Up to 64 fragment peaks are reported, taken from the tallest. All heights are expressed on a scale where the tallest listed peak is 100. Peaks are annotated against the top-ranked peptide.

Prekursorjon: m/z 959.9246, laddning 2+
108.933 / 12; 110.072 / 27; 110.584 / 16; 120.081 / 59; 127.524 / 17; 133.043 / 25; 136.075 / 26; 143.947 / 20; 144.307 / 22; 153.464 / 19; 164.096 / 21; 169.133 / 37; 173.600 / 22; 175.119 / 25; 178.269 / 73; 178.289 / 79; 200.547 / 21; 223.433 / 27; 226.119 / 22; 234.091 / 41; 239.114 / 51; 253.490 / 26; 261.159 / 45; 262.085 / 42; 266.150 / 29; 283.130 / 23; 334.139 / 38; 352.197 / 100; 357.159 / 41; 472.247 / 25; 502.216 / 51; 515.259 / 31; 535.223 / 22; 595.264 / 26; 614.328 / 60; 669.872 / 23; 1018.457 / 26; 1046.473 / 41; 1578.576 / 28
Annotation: 283.130: y2 +TY, 239.114: b2 +TH, 352.197: b3 +L, 515.259: b4 +Y, 614.328: b5 +V, 1046.473: b10, 357.159: internal PVC(+57.02), 110.072: H immonium, 120.081: F immonium, 133.043: C(cam) immonium, 136.075: Y immonium
Top hit: THLYVC(+57.02)GSGAFSPVC(+57.02)TY, probability 90%
PTMs: carbamidomethylation on C6 and carbamidomethylation on C15
Elemental formula: C85H123N21O26S2
Precursor error: -2.2 ppm
Intensity explained: 36%
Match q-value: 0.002
Organism: Homo sapiens

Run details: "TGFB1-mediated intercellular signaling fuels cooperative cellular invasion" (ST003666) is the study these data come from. The material is from Homo sapiens. Experimental condition: material: conditioned medium; strain: follower subpopulation. The digesting enzyme was trypsin. For these measurements the instrument was Thermo Orbitrap Fusion Lumos Tribrid and fragmentation was done by HCD.